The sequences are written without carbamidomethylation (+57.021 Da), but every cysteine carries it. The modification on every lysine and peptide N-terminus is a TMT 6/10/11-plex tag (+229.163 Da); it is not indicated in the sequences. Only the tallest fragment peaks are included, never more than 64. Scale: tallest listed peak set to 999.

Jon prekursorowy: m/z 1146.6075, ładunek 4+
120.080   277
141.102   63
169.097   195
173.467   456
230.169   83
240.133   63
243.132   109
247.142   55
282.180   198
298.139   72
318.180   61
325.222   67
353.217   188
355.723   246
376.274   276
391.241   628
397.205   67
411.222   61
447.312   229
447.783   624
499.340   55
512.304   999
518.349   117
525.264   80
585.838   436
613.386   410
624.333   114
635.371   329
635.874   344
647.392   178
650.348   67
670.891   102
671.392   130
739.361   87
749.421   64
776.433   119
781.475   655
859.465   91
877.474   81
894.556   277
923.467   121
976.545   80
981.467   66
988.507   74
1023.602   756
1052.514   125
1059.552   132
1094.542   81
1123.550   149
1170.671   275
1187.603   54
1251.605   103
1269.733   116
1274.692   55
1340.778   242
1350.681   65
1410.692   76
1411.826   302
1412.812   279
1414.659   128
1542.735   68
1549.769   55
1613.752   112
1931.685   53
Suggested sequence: LVGNPALEFVAAPALAPAEVQVDQNLLAQYQAEM(ox)EEAAK - 0.99
Modified residues: oxidation on M34
Formula: C199[13C]8H330N48[15N]2O64S
Theoretical neutral mass: 4582.4035 Da
Precursor error: -0.6 ppm
Cleavages seen: 22 of 38
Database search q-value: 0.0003
Protein match: GTP-binding nuclear protein (CTHT_0053970, G0SBL1)
Position in protein: 168-206
Taxon: Chaetomium thermophilum
Measured neutral mass: 4582.401 Da
Order not fixed by the main ion series: L1-G3, P5-A6, P13-A16, P17-L27
Ions assigned:
120.080   277 <immonium F>
141.102   63 <internal-PA-CO>
169.097   195 <internal-PA>
173.467   456 <n/a>
230.169   83 <whole tag>
240.133   63 <internal-AAP>
243.132   109 <internal-LE>
247.142   55 <internal-FV>
282.180   198 <internal-PAL>
298.139   72 <internal-PAE>
318.180   61 <internal-FVA>
325.222   67 <n/a>
353.217   188 <internal-APAL>
355.723   246 <n/a>
376.274   276 <y1>
391.241   628 <n/a>
397.205   67 <internal-PAEV>
411.222   61 <internal-PALE>
447.312   229 <y2>
447.783   624 <n/a>
499.340   55 <b3>
512.304   999 <n/a>
518.349   117 <y3>
525.264   80 <internal-PAEVQ>
585.838   436 <n/a>
613.386   410 <b4>
624.333   114 <internal-PAEVQV>
635.371   329 <n/a>
635.874   344 <n/a>
647.392   178 <y4>
650.348   67 <n/a>
670.891   102 <n/a>
671.392   130 <n/a>
739.361   87 <n/a>
749.421   64 <n/a>
776.433   119 <y5>
781.475   655 <b6>
859.465   91 <y6-CH4SO>
877.474   81 <n/a>
894.556   277 <b7>
923.467   121 <y6>
976.545   80 <n/a>
981.467   66 <n/a>
988.507   74 <y7-CH4SO>
1023.602   756 <b8>
1052.514   125 <y7>
1059.552   132 <y8-CH4SO>
1094.542   81 <n/a>
1123.550   149 <y8>
1170.671   275 <b9>
1187.603   54 <y9-CH4SO>
1251.605   103 <y9>
1269.733   116 <b10>
1274.692   55 <n/a>
1340.778   242 <b11>
1350.681   65 <n/a>
1410.692   76 <y23^2>
1411.826   302 <b12>
1412.812   279 <n/a>
1414.659   128 <y10>
1542.735   68 <y11>
1549.769   55 <y12-CH4SO>
1613.752   112 <y12>
1931.685   53 <n/a>

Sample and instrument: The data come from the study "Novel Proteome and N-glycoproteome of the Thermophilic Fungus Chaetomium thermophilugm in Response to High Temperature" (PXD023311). The analysed material came from Thermochaetoides thermophila. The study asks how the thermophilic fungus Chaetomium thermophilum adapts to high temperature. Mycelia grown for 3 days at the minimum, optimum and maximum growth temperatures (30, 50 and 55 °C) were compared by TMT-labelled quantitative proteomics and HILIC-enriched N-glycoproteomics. Sample details: strain: CGMCC 3.17990; material: mycelium; medium: CCM medium; time: 3 days growth; temperature: 30, 50 and 55 °C mixed in one TMT set; fraction: 18. The digestion used trypsin. MS instrument: Q Exactive Plus | fragmentation: HCD.